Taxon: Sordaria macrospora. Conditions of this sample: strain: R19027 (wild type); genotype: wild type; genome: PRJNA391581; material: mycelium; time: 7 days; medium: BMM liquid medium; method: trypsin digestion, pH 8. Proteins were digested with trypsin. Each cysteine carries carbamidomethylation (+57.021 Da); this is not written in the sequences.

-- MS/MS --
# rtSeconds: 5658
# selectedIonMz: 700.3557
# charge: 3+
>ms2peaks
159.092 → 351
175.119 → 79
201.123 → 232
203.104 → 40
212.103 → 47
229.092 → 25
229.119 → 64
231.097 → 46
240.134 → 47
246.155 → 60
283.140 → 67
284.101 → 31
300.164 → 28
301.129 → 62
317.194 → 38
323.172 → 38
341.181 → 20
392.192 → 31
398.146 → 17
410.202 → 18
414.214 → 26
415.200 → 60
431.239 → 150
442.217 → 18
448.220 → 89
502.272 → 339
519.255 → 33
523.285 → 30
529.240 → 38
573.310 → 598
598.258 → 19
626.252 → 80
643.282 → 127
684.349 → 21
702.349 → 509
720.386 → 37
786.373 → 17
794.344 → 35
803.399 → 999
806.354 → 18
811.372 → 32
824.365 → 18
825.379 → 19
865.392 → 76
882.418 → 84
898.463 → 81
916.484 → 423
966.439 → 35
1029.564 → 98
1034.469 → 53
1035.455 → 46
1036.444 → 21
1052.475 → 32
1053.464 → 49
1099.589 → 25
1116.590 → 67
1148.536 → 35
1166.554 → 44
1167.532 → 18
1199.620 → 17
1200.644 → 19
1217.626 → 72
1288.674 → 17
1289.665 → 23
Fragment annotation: 159.092 = immonium W, 175.119 = y1, 201.123 = a2, 203.104 = int. TE-28, 212.103 = int. NP, 229.092 = int. NN, 229.119 = b2, 231.097 = int. TE, 240.134 = int. PAA, 246.155 = y2, 283.140 = int. NPA, 300.164 = y3-17, 301.129 = int. WN, 317.194 = y3, 341.181 = int. PAAT, 414.214 = y4-17, 415.200 = b3, 431.239 = y4, 502.272 = y5, 529.240 = b4, 573.310 = y6, 626.252 = b5-17, 643.282 = b5, 684.349 = y7-18, 702.349 = y7, 720.386 = y15-17^2, 786.373 = y8-17, 794.344 = b7-17, 803.399 = y8, 811.372 = b7, 865.392 = b8-17, 882.418 = b8, 898.463 = y9-18, 916.484 = y9, 966.439 = b9-17, 1029.564 = y10, 1052.475 = b10-18, 1053.464 = b10-17, 1099.589 = y11-17, 1116.590 = y11, 1166.554 = b11-17, 1199.620 = y12-18, 1200.644 = y12-17, 1217.626 = y12, 1288.674 = y13
Proposed peptide: DLWNNPAATSLLTEAANAAR, 0.99
Mods: none
Calculated monoisotopic mass: 2098.0443 Da
Mass error: +0.4 ppm
Intensity explained: 90%
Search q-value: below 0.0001
Organism: Sordaria macrospora